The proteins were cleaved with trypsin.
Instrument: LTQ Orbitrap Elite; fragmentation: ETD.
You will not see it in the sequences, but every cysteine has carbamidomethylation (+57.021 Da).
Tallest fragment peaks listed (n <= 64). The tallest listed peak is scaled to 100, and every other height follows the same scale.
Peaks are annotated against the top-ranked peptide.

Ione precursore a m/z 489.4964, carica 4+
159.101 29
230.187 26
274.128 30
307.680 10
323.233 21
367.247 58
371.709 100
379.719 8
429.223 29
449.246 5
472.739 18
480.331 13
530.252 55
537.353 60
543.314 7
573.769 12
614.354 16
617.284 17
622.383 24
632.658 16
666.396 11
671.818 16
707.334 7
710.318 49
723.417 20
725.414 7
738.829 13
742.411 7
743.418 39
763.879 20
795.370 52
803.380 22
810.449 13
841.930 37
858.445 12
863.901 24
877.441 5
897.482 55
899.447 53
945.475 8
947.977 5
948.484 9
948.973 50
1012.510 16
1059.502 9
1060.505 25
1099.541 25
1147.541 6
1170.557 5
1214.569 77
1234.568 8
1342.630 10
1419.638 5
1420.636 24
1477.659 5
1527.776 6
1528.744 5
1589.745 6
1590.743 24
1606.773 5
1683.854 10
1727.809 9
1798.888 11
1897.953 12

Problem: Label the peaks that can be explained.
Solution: 159.101 = z1, 274.128 = z2, 543.314 = z4, 614.354 = z5, 307.680 = z5^2, 742.411 = z6, 371.709 = z6^2, 429.223 = z7^2, 472.739 = z8^2, 1059.502 = z9, 530.252 = z9^2, 573.769 = z10^2, 617.284 = z11^2, 1419.638 = z13, 710.318 = z13^2, 738.829 = z14^2, 1589.745 = z15, 795.370 = z15^2, 863.901 = z16^2, 230.187 = c2, 367.247 = c3, 480.331 = c4, 537.353 = c5, 666.396 = c6, 723.417 = c7, 810.449 = c8, 897.482 = c9, 449.246 = c9^2, 1012.510 = c10, 1099.541 = c11, 1214.569 = c12, 1342.630 = c13, 671.818 = c13^2, 707.334 = c14^2, 763.879 = c15^2, 841.930 = c16^2, 899.447 = c17^2, 743.418 = z6+H, 858.445 = z7+H, 945.475 = z8+H, 1060.505 = z9+H, 1147.541 = z10+H, 1234.568 = z11+H, 1420.636 = z13+H, 1477.659 = z14+H, 1590.743 = z15+H, 1727.809 = z16+H

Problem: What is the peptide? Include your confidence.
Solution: VIHLGEGSSDSDQAIRDR - 0.99

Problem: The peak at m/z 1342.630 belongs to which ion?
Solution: The ion observed at m/z 1342.630 is c13. It represents the first 13 residues (VIHLGEGSSDSDQ), charge 1+.

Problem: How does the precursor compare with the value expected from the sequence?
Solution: With a calculated m/z of 489.4949, the error comes to +3.1 ppm.

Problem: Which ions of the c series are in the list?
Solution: c2, c3, c4, c5, c6, c7, c8, c9, c10, c11, c12, c13, c14, c15, c16 and c17.

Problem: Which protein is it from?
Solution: Protein FAM234A (Fam234a, Q8C0Z1), residues 528 to 545.